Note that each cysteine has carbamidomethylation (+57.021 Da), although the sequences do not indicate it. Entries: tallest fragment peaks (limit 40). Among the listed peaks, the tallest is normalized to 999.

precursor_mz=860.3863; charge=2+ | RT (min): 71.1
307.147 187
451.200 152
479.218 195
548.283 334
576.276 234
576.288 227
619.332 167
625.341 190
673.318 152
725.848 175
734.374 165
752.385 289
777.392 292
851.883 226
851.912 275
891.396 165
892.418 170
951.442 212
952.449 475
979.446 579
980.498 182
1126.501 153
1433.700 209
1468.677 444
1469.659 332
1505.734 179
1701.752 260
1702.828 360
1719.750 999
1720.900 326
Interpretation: SYVEDFSN[Deamidated]GTAGALCK
Assignment confidence: 0.99
PTMs: deamidation on N8; Calculated monoisotopic mass: 1718.7458 Da; Error: +7.1 ppm; Matched intensity: 44%; Bond coverage: 9 of 15; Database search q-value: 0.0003; Protein: Capsid and scaffold protein (A0A6M4B771)
Peak annotations: y2 at 307.147 | b4 at 479.218 | y5 at 548.283 | y6 at 619.332 | y8 at 777.392 | prec-NH3 2+ at 851.883 | y9 at 892.418 | y10 at 979.446 | y11 at 1126.501 | y14 at 1469.659 | prec at 1719.750

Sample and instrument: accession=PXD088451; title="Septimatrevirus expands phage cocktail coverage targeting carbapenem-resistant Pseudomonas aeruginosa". For digestion, trypsin was used. Recorded on timsTOF HT.